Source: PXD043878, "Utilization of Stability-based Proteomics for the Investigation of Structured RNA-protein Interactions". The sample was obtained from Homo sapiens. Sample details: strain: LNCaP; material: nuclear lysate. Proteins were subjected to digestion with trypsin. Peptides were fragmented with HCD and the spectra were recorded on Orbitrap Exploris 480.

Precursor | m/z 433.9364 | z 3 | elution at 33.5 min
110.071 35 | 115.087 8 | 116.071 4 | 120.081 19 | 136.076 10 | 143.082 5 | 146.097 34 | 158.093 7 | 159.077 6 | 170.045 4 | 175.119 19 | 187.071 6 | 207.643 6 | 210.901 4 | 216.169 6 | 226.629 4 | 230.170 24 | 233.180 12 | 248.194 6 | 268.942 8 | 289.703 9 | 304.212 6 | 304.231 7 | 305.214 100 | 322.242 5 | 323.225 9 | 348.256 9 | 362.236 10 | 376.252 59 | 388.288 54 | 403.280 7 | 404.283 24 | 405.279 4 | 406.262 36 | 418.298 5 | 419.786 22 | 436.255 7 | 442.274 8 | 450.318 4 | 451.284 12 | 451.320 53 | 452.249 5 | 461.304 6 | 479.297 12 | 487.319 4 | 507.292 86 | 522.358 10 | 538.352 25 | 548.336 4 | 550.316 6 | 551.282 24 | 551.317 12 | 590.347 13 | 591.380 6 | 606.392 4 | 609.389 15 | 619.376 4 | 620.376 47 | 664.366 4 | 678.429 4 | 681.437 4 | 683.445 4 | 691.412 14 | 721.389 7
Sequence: (+304.21)-AMLAASK(+304.21) 99%
Modifications: a TMTpro tag on the N-terminus and a TMTpro tag on K7
Elemental formula: C45[13C]14H104N10[15N]4O15S
Precursor error: -0.3 ppm
Bond coverage: 6 of 6
Taxon: Homo sapiens
Measured neutral mass: 1298.787 Da
Matched peaks:
305.214: intact tag
348.256: a1
376.252: b1
451.320: y1
479.297: a2
507.292: b2
538.352: y2
591.380: y3-H2O
609.389: y3
620.376: b3
691.412: b4